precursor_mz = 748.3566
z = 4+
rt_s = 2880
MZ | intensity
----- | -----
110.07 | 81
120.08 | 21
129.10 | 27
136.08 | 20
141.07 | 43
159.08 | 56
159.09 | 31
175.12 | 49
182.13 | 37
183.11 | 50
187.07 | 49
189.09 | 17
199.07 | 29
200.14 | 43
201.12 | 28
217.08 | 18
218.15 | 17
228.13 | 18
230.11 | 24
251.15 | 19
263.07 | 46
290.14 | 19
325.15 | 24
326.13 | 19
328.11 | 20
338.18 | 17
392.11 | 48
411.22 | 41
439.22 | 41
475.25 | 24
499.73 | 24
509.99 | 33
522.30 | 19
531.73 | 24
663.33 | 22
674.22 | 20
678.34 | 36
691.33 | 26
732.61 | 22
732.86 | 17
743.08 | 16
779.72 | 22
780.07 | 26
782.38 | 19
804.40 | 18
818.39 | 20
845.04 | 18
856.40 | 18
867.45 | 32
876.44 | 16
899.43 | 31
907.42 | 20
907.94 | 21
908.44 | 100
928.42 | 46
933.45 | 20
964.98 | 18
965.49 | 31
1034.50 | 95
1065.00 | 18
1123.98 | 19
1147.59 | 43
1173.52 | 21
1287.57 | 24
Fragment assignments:
- y16++, 908.44
- y9+, 1034.50
- imm(H), 110.07
- b3+, 392.11
- b2+, 263.07
- y2-H2O+, 200.14
- y10+, 1147.59
- y12++, 678.34
- y16-H2O++, 899.43
- b2-CH4SO+, 199.07
- y2-NH3+, 201.12
- y1-H2O+, 129.10
- y6+, 691.33
- b9++, 531.73
- y4+, 475.25
- y21+++, 779.72
- imm(F), 120.08
- imm(Y), 136.08
- b3-CH4SO+, 328.11
- y8+, 933.45
- y7+, 804.40
- y17++, 964.98
- y2+, 218.15
- int. SLH, 338.18
Interpretation: M[Oxidation]DEYVASLHLPTFDAHLTELTDEQAK - 99%
PTMs: oxidation on M1
Molecular formula: C131H200N32O46S
Calculated monoisotopic mass: 2989.4015 Da
Intensity explained: 44%
Backbone bonds with an ion: 13 of 25
Observed mass: 2989.397 Da

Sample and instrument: Species of origin: Homo sapiens. Enzyme used for proteolysis: trypsin. MS2 fragmentation method: HCD.